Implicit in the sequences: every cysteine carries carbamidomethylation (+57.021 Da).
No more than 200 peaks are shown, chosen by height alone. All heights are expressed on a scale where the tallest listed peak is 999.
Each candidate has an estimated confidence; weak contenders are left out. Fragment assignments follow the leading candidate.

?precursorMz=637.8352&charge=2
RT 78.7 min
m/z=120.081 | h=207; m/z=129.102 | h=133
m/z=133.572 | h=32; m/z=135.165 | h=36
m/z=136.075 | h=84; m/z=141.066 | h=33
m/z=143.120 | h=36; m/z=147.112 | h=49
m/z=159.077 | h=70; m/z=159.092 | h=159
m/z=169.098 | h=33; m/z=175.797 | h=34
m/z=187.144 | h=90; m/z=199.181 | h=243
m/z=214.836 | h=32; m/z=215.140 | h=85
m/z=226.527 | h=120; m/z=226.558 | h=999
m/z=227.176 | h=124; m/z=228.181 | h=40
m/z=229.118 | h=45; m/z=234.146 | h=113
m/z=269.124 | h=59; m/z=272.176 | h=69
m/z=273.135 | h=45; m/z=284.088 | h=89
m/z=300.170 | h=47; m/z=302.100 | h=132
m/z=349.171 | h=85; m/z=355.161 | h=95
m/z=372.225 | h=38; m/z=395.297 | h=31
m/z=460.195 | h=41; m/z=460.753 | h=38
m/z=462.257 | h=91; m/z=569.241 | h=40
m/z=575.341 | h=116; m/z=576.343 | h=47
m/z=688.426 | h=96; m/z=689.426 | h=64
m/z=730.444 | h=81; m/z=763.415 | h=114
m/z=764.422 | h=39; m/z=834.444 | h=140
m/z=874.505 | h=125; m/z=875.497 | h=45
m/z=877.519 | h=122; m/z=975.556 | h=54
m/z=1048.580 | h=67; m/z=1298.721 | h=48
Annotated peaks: 159.092: immonium W | 129.102: y1-18 | 302.100: b3 | 874.505: y7 | 575.341: y5 | 234.146: y2 | 688.426: y6 | 462.257: y4 | 284.088: b3-18 | 349.171: y3 | 159.077: a2 | 689.426: y6+i | 147.112: y1 | 576.343: y5+i | 569.241: b5-18
Best candidate: EGDVWIIIDSK
Conf.: firm
Next best: none in contention
Mods: none
Molecular formula: C58H91N13O19
Error: +0.3 ppm
Matched intensity: 29%
Backbone bonds with an ion: 8 of 10
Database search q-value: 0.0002
From protein: Acyl-CoA dehydrogenase NM domain-like protein (DAEQUDRAFT_682431, A0A165U6N8)
Residues the ladder does not order: E1-D3

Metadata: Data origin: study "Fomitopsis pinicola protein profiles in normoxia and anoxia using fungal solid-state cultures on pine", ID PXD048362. The specimen is from Fomitopsis pinicola. Enzyme: trypsin. Spectrometer: Orbitrap Exploris 480.